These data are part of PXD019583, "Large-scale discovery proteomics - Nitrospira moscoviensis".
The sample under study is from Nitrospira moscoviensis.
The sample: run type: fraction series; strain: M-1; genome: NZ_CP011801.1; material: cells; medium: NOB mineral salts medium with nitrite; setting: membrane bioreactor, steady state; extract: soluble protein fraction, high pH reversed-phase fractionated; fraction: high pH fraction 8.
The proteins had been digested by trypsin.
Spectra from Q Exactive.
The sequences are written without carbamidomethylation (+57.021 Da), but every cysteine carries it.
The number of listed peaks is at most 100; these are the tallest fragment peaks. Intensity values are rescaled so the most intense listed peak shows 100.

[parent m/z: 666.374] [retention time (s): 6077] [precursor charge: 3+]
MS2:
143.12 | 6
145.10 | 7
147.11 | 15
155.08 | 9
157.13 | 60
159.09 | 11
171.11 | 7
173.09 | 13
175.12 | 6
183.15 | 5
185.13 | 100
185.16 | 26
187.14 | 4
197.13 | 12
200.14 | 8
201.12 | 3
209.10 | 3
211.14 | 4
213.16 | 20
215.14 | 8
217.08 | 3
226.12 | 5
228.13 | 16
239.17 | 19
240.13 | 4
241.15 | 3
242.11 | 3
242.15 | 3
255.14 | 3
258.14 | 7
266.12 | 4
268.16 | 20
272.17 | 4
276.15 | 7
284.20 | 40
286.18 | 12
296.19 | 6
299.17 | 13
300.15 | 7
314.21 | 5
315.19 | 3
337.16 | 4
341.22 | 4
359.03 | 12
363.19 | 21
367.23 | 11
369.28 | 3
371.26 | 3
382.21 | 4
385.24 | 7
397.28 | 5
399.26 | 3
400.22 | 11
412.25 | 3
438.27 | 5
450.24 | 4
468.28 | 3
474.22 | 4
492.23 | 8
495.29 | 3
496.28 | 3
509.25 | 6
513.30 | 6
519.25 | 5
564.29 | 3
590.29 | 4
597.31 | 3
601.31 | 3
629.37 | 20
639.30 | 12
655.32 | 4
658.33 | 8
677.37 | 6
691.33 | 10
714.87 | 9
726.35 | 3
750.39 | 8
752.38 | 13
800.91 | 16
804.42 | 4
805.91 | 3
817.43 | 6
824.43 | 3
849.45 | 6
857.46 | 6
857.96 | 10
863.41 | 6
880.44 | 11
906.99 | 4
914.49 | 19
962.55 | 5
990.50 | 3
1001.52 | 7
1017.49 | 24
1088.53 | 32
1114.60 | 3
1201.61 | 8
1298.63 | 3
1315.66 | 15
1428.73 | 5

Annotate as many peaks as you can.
{"b2": 185.13, "a2": 157.13, "b3": 284.20, "y9": 1088.53, "y8": 1017.49, "y3": 363.19, "int. LTA-H2O": 268.16, "int. IN": 228.13, "y14 2+": 800.91, "y1": 147.11, "y11": 1315.66, "y3-H2O 2+": 173.09, "y6": 752.38, "int. AIN": 299.17, "int. LT-H2O": 197.13, "int. LTA": 286.18, "y5": 639.30, "y7": 880.44, "int. TAIN": 400.22, "y15 2+ 13C": 857.96, "y12 2+": 714.87, "y10": 1201.61, "y4": 492.23, "y11 2+": 658.33, "int. LT": 215.14, "int. IN-CO": 200.14, "y13 2+": 750.39, "y2-H2O": 258.14, "int. AV": 171.11, "int. AVLT": 385.24, "y2": 276.15, "y8 2+": 509.25, "y7-NH3": 863.41, "int. VLT-H2O": 296.19, "y15 2+": 857.46, "int. AV-CO": 143.12, "y12": 1428.73, "int. VLT": 314.21, "b4": 397.28, "int. HQ": 266.12, "int. IAHQ": 450.24, "y4-H2O": 474.22, "y16 2+": 906.99, "int. INI": 341.22, "int. LT-CO": 187.14, "int. LTAI": 399.26, "int. ES": 217.08, "int. AINI": 412.25, "a4": 369.28, "y10 2+": 601.31, "int. AH": 209.10, "int. QL": 242.15, "y11-NH3": 1298.63}

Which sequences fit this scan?
LAVLTAINIAHQLFESEK
Estimated confidence: very high, 99%
Likely interfering peptide: LVALVWTPQWLTAGGETR (3+, m/z 666.69): y1 175.12, b2 213.16, y5 519.25, y6 590.29, y7 691.33, y8 804.42, y9 990.50